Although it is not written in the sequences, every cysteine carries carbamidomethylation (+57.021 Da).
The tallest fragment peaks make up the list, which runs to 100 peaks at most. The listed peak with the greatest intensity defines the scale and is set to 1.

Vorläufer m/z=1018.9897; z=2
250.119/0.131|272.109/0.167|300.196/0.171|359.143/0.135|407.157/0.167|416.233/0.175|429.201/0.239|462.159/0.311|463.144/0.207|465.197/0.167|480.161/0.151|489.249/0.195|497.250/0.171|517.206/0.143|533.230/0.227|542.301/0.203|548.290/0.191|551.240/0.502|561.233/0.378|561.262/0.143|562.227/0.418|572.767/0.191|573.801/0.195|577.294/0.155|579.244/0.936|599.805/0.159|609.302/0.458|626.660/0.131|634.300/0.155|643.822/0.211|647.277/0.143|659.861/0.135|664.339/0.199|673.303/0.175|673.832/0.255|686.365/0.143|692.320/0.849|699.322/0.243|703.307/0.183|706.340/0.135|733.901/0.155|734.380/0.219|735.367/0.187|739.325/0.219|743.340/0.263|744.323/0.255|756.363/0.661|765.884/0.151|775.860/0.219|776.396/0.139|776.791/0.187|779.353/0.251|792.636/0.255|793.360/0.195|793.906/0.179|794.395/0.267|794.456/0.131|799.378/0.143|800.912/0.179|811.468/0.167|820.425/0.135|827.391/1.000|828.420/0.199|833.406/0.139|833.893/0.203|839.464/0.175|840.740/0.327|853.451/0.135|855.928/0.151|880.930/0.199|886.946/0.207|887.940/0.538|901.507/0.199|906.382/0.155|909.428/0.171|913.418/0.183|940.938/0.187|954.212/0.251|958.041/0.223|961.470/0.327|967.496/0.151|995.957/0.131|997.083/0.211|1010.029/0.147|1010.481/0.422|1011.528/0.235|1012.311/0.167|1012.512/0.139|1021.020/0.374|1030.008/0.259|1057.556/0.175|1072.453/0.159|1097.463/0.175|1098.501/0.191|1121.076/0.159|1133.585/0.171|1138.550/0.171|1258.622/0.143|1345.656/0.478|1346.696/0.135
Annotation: {"250.12": "a2+", "462.16": "b4-H2O+", "463.14": "b4-NH3+", "465.20": "int YDSV", "561.23": "b5-H2O+", "579.24": "b5+", "609.30": "y5+", "692.32": "b6+", "756.36": "y6+", "779.35": "b7+", "827.39": "y7+", "1010.48": "p-NH3++", "1258.62": "y11+", "1345.66": "y12+"}
Call: NYDSVLSGFNIAFGTEFR
Match confidence: 90%
Modifications: none
Theoretical neutral mass: 2035.9640 Da
Error: +0.4 ppm
Matched intensity: 27%
Bond coverage: 6 of 17
Measured neutral mass: 2035.965 Da
Order not fixed by the main ion series: N1-V5, G8-I11, G14-R18

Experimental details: This sample is of Flavobacterium sp. F52 origin. Experimental condition: strain: DSM2064 (UW101); material: whole cells; medium: minimal A medium with xyloglucan. Protease for the digest: trypsin. The mass spectrometer was Orbitrap Fusion.